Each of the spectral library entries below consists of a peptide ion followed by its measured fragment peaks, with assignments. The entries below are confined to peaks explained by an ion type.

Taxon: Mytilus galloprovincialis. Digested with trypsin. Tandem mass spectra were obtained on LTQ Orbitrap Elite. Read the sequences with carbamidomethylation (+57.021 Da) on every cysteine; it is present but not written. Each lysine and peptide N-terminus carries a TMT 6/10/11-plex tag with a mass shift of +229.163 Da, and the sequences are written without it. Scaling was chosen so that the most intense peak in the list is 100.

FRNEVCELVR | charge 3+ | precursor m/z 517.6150
102.055 22.9 [immonium E]
112.086 7.0 [immonium R-NH3]
120.080 22.0 [immonium F]
133.043 8.3 [immonium C(cam)]
158.092 14.9 [y1-NH3]
175.119 84.0 [y1]
230.170 54.6 [cleaved tag]
257.161 7.0 [y2-NH3]
274.186 10.7 [y2]
387.270 19.1 [y3]
403.163 8.9 [internal-CEL]
630.355 32.9 [b3-NH3]
676.344 100.0 [y5]
759.395 35.4 [b4-NH3]
775.414 36.6 [y6]
875.500 13.0 [b5]
904.453 16.7 [y7]
1018.495 30.6 [y8]
1136.576 16.8 [a7]
1157.561 26.2 [y9-NH3]
1164.566 14.3 [b7]
Assignment confidence: 0.99

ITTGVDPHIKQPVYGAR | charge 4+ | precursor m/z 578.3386
110.071 45.8 [immonium H]
136.076 4.7 [immonium Y]
175.119 17.2 [y1]
230.170 64.8 [cleaved tag]
286.151 3.9 [y3-NH3]
303.178 4.6 [y3]
315.259 10.9 [a1]
343.254 23.3 [b1]
348.204 5.6 [internal-PHI]
444.301 5.6 [b2]
449.215 3.9 [y4-NH3]
466.242 7.0 [y4]
545.350 7.5 [b3]
565.309 6.2 [y5]
599.406 5.5 [internal-IKQ]
602.371 35.1 [b4]
630.883 5.1 [y9++]
662.362 55.8 [y6]
673.442 9.4 [a5]
701.439 8.0 [b5]
790.422 15.6 [y7]
816.465 100.0 [b6]
1147.672 4.7 [y8]
Assignment confidence: 0.99

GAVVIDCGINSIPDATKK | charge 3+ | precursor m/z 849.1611
202.082 8.9 [internal-NS]
230.170 30.1 [cleaved tag]
358.228 12.4 [b2]
376.276 13.0 [y1]
457.298 16.2 [b3]
556.367 37.2 [b4]
669.450 9.1 [b5]
733.536 12.9 [y2]
784.480 33.3 [b6]
834.577 10.2 [y3]
905.616 17.5 [y4]
944.503 15.2 [b7]
1001.527 65.3 [b8]
1114.602 16.1 [b9]
1117.698 100.0 [y6]
1228.649 8.3 [b10]
1315.682 12.4 [b11]
1317.807 8.1 [y8]
Assignment confidence: 0.99

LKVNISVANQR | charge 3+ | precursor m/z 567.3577
101.071 10.4 [immonium Q]
175.119 53.2 [y1]
230.170 100.0 [cleaved tag]
343.254 22.5 [b1]
400.193 17.6 [y3-NH3]
488.259 23.3 [y4]
587.327 17.1 [y5]
674.356 94.8 [y6]
787.440 33.0 [y7]
901.482 73.0 [y8]
913.621 22.9 [b4]
1000.554 51.8 [y9]
Assignment confidence: 0.99